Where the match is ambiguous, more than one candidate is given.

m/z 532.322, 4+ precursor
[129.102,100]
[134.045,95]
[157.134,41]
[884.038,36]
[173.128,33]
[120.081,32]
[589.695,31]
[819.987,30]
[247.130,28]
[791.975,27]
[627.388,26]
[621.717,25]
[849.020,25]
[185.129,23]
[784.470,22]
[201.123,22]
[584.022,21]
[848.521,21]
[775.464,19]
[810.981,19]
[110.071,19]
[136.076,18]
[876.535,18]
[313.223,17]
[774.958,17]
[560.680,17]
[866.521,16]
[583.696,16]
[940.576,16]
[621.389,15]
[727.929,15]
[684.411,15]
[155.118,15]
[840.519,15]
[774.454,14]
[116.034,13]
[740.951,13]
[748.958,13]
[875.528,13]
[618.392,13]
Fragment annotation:
- 134.05: y1
- 247.13: y2
- 621.39: y11²⁺
- 313.22: b3
- 840.52: b15²⁺
- 560.68: b15³⁺
- 940.58: b17²⁺
- 627.39: b17³⁺
- 116.03: y1-H2O
- 120.08: Imm-F
Putative peptide: KLAPEFAKRNVKLIALSID
Certainty: 90%
Alternative assignments: -
Molecular formula: C98H168N26O26
Bonds covered: 5 of 18
Organism: Homo sapiens
Order not fixed by the main ion series: K1-A3, P4-K8, R9-A15, L16-S17

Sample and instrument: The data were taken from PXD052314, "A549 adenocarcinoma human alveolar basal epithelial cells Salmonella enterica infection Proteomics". The study covers Escherichia coli and Homo sapiens. Peptides analyzed as is, no protease digest. Spectra from Orbitrap Exploris 480, fragmentation method HCD.